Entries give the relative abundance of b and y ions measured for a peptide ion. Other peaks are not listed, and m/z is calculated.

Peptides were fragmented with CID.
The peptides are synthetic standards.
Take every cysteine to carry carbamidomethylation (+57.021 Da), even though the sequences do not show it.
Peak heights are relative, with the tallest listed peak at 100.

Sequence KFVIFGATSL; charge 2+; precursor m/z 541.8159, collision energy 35
BEGIN PEAKS
#1 '219.134','21' y2
#2 '276.171','4' b2
#3 '320.182','20' y3
#4 '375.239','28' b3
#5 '382.229','5' b7++
#6 '391.219','4' y4
#7 '432.753','4' b8++
#8 '448.240','40' y5
#9 '476.269','18' b9++
#10 '488.323','100' b4
#11 '595.309','84' y6
#12 '635.392','70' b5
#13 '692.413','9' b6
#14 '708.393','40' y7
#15 '763.450','57' b7
#16 '807.461','5' y8
#17 '864.498','60' b8
#18 '951.530','37' b9
END PEAKS

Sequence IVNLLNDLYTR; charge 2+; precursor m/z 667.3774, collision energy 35
BEGIN PEAKS
#1 '213.160','8' b2
#2 '276.167','13' y2
#3 '327.203','26' b3
#4 '439.230','37' y3
#5 '440.287','35' b4
#6 '552.314','22' y4
#7 '553.371','34' b5
#8 '561.301','32' y9++
#9 '610.835','6' y10++
#10 '781.384','100' y6
#11 '782.441','44' b7
#12 '894.468','80' y7
#13 '895.525','47' b8
#14 '1007.552','18' y8
#15 '1058.588','8' b9
#16 '1121.595','49' y9
#17 '1159.636','2' b10
#18 '1220.663','1' y10
END PEAKS

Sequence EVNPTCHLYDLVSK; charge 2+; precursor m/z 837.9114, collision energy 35
BEGIN PEAKS
#1 '333.213','5' y3
#2 '343.161','2' b3
#3 '446.297','41' y4
#4 '487.769','1' y8++
#5 '541.262','1' b5
#6 '561.324','10' y5
#7 '567.784','2' y9++
#8 '615.266','2' b10++
#9 '618.308','4' y10++
#10 '666.834','77' y11++
#11 '671.808','5' b11++
#12 '701.292','3' b6
#13 '721.343','2' b12++
#14 '724.388','100' y6
#15 '764.859','2' b13++
#16 '773.390','12' y13++
#17 '951.435','9' b8
#18 '974.531','25' y8
#19 '1114.499','11' b9
#20 '1134.561','16' y9
#21 '1229.526','52' b10
#22 '1235.609','9' y10
#23 '1332.662','47' y11
#24 '1342.610','11' b11
#25 '1441.678','28' b12
#26 '1446.705','6' y12
#27 '1528.710','5' b13
END PEAKS

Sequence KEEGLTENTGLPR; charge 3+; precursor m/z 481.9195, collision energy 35
BEGIN PEAKS
#1 '258.145','3' b2
#2 '272.172','52' y2
#3 '329.674','21' b6++
#4 '385.256','55' y3
#5 '387.187','6' b3
#6 '393.709','3' y7++
#7 '394.195','12' b7++
#8 '442.277','100' y4
#9 '444.209','27' b4
#10 '451.217','21' b8++
#11 '501.741','70' b9++
#12 '530.251','9' b10++
#13 '543.325','15' y5
#14 '557.293','52' b5
#15 '586.793','21' b11++
#16 '657.368','15' y6
#17 '658.341','33' b6
#18 '787.383','36' b7
#19 '901.426','18' b8
END PEAKS

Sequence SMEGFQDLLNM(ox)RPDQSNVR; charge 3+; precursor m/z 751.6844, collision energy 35
BEGIN PEAKS
#1 '219.080','2' b2
#2 '348.122','4' b3
#3 '405.144','2' b4
#4 '475.262','1' y4
#5 '486.254','8' y8++
#6 '552.212','4' b5
#7 '559.772','12' y9++
#8 '603.321','6' y5
#9 '616.794','28' y10++
#10 '673.336','30' y11++
#11 '680.271','5' b6
#12 '718.348','2' y6
#13 '719.826','5' b12++
#14 '729.878','30' y12++
#15 '787.391','46' y13++
#16 '795.298','3' b7
#17 '815.401','6' y7
#18 '825.866','1' b14++
#19 '851.420','62' y14++
#20 '908.382','3' b8
#21 '924.955','25' y15++
#22 '933.411','1' b16++
#23 '953.465','100' y16++
#24 '1017.987','96' y17++
#25 '1021.466','4' b9
#26 '1135.509','1' b10
END PEAKS

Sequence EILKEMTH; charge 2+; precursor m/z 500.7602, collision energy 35
BEGIN PEAKS
#1 '156.077','56' y1
#2 '242.660','15' b4++
#3 '243.134','31' b2
#4 '257.124','20' y2
#5 '323.155','18' y5++
#6 '356.218','6' b3
#7 '372.702','2' b6++
#8 '379.697','66' y6++
#9 '388.165','27' y3
#10 '423.225','1' b7++
#11 '436.239','28' y7++
#12 '484.313','14' b4
#13 '517.208','52' y4
#14 '613.356','5' b5
#15 '645.302','71' y5
#16 '744.396','9' b6
#17 '758.387','100' y6
#18 '845.444','34' b7
#19 '871.471','2' y7
END PEAKS

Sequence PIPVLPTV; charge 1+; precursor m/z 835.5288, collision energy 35
BEGIN PEAKS
#1 '308.197','2' b3
#2 '316.187','18' y3
#3 '407.265','24' b4
#4 '429.271','9' y4
#5 '520.349','100' b5
#6 '617.402','5' b6
#7 '625.392','87' y6
#8 '718.450','8' b7
END PEAKS

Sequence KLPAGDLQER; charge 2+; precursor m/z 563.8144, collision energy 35
BEGIN PEAKS
#1 '242.186','9' b2
#2 '443.225','90' y8++
#3 '499.767','36' y9++
#4 '545.304','8' y4
#5 '582.325','3' b6
#6 '660.331','1' y5
#7 '717.353','11' y6
#8 '788.390','7' y7
#9 '885.442','100' y8
#10 '952.510','1' b9
#11 '998.527','9' y9
END PEAKS

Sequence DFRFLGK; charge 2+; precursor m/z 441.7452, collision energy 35
BEGIN PEAKS
#1 '147.113','2' y1
#2 '204.134','4' y2
#3 '384.232','100' y6++
#4 '419.204','3' b3
#5 '464.287','1' y4
#6 '566.272','2' b4
#7 '620.388','3' y5
#8 '679.356','10' b5
#9 '736.378','11' b6
END PEAKS

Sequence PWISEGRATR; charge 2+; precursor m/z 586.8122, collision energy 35
BEGIN PEAKS
#1 '175.119','14' y1
#2 '276.167','11' y2
#3 '280.667','8' y5++
#4 '284.139','100' b2
#5 '345.188','11' y6++
#6 '347.204','14' y3
#7 '388.704','8' y7++
#8 '397.223','16' b3
#9 '413.714','5' b7++
#10 '445.246','22' y8++
#11 '484.255','11' b4
#12 '499.756','11' b9++
#13 '503.305','3' y4
#14 '538.286','54' y9++
#15 '560.326','54' y5
#16 '613.298','8' b5
#17 '689.369','8' y6
#18 '776.401','24' y7
#19 '826.421','16' b7
#20 '889.485','24' y8
#21 '897.458','5' b8
#22 '998.505','46' b9
#23 '1075.564','3' y9
END PEAKS

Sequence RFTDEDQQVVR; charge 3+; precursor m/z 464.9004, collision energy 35
BEGIN PEAKS
#1 '175.119','37' y1
#2 '187.132','5' y3++
#3 '251.161','10' y4++
#4 '274.187','53' y2
#5 '304.177','10' b2
#6 '315.190','15' y5++
#7 '325.151','6' b5++
#8 '373.256','100' y3
#9 '382.664','32' b6++
#10 '405.224','11' b3
#11 '437.225','19' y7++
#12 '446.693','61' b7++
#13 '494.738','5' y8++
#14 '501.314','76' y4
#15 '510.723','42' b8++
#16 '520.251','16' b4
#17 '545.262','13' y9++
#18 '560.257','44' b9++
#19 '609.791','27' b10++
#20 '618.796','5' y10++
#21 '629.373','13' y5
#22 '649.294','27' b5
#23 '744.400','3' y6
#24 '764.321','18' b6
#25 '892.380','5' b7
#26 '1020.438','2' b8
END PEAKS

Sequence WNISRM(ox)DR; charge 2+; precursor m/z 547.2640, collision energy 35
BEGIN PEAKS
#1 '175.119','53' y1
#2 '301.130','20' b2
#3 '397.203','7' y6++
#4 '414.214','13' b3
#5 '437.181','13' y3
#6 '454.224','7' y7++
#7 '501.246','7' b4
#8 '657.347','13' b5
#9 '680.314','7' y5
#10 '919.409','100' b7
END PEAKS